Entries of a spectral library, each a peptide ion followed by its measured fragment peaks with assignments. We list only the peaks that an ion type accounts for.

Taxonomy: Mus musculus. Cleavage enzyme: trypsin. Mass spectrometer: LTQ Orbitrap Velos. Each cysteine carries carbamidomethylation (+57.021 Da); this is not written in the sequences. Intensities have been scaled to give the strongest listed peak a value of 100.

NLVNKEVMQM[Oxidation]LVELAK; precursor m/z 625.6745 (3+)
130.086 (22) = y1-NH3
147.113 (22) = y1
200.139 (100) = a2
218.150 (21) = y2
228.134 (25) = b2
327.204 (13) = b3
331.233 (16) = y3
360.193 (6) = internal-M[Oxidation]LV
442.269 (9) = y4-H2O
460.278 (23) = y4
488.250 (4) = internal-KEVM
489.235 (4) = internal-M[Oxidation]LVE
559.345 (14) = y5
602.289 (7) = b10^2+
672.435 (10) = y6
698.380 (9) = b6
699.363 (4) = b12-H2O^2+
930.488 (4) = y8-NH3
1014.559 (8) = y9-CH4SO
1078.559 (5) = y9
1113.629 (6) = y10-CH4SO
1177.623 (4) = y10
Estimated confidence: probable, 85%
Could also be: NLVNKEVM[Oxidation]QMLVELAK, outside chance, 15%

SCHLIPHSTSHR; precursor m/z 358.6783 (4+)
110.072 (100) = Imm-H
112.088 (3) = Imm-R-NH3
156.592 (3) = y2^2+
158.092 (6) = y1-NH3
175.120 (30) = y1
312.177 (7) = y2
362.678 (10) = y6^2+
364.233 (5) = internal-HLI
367.119 (4) = b3-H2O
382.180 (2) = y3-NH3
385.127 (21) = b3
399.208 (10) = y3
402.194 (4) = y7-H2O^2+
498.211 (7) = b4
500.255 (12) = y4
508.237 (2) = b9-H2O^2+
569.276 (5) = y5-H2O
570.261 (5) = y5-NH3
724.342 (5) = y6
Estimated confidence: secure, 99%

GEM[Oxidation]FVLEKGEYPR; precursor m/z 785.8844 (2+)
136.076 (32) = Imm-Y
158.093 (6) = y1-NH3
159.074 (15) = a2
175.119 (37) = y1
243.137 (7) = internal-LE
255.146 (25) = y2-NH3
267.115 (21) = internal-M[Oxidation]F-CO
270.111 (34) = b3-CH4SO
272.172 (31) = y2
277.087 (11) = internal-EM[Oxidation]
295.113 (17) = internal-M[Oxidation]F
316.099 (21) = b3-H2O
334.106 (75) = b3
394.179 (15) = internal-M[Oxidation]FV
418.212 (8) = y3-NH3
435.238 (38) = y3
453.178 (16) = a4
478.232 (9) = internal-KGEY
481.180 (16) = b4
496.262 (6) = y8^2+
516.247 (12) = b5-CH4SO
564.277 (7) = y4
621.299 (54) = y5
732.375 (5) = y6-NH3
749.394 (58) = y6
860.420 (8) = y7-H2O
878.436 (54) = y7
974.485 (7) = y8-NH3
991.521 (100) = y8
1090.591 (40) = y9
1237.664 (20) = y10
Estimated confidence: secure, 99%

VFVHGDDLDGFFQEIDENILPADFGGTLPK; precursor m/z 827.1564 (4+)
247.145 (5) = b2
340.150 (7) = internal-EID-H2O
358.159 (7) = internal-EID
359.117 (19) = internal-DEN
405.175 (13) = internal-FQE
425.141 (4) = internal-HGDD
431.191 (7) = internal-PADF
483.278 (9) = b4
486.220 (4) = internal-QEID
488.216 (5) = internal-PADFG
501.767 (13) = y10^2+
515.325 (4) = y5
572.344 (12) = y6
655.308 (5) = b6
719.407 (19) = y7
752.326 (6) = b7-H2O
770.351 (15) = b7
803.856 (6) = b14^2+
834.440 (17) = y8
855.436 (4) = a8
883.432 (11) = b8
905.474 (15) = y9
906.463 (7) = y17-NH3^2+
984.509 (7) = y10-H2O
998.459 (20) = b9
1002.526 (100) = y10
1055.477 (35) = b10
1115.601 (11) = y11
1117.573 (4) = y20-NH3^2+
1184.538 (7) = b11-H2O
1202.553 (51) = b11
1349.614 (17) = b12
1477.652 (8) = b13
Estimated confidence: secure, 99%

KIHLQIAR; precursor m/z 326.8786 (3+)
86.097 (100) = Imm-L/I
101.070 (15) = Imm-Q
110.072 (53) = Imm-H
112.087 (8) = Imm-R-NH3
158.090 (18) = y1-NH3
181.613 (2) = b3-NH3^2+
229.132 (9) = y2-NH3
246.157 (17) = y2
246.670 (3) = b4^2+
359.240 (16) = y3
360.714 (3) = y6-NH3^2+
361.230 (4) = b3-H2O
362.219 (13) = b3-NH3
364.233 (3) = internal-IHL
369.224 (10) = y6^2+
379.240 (3) = b3
470.272 (15) = y4-NH3
487.299 (12) = y4
583.357 (2) = y5-NH3
600.385 (12) = y5
Estimated confidence: secure, 99%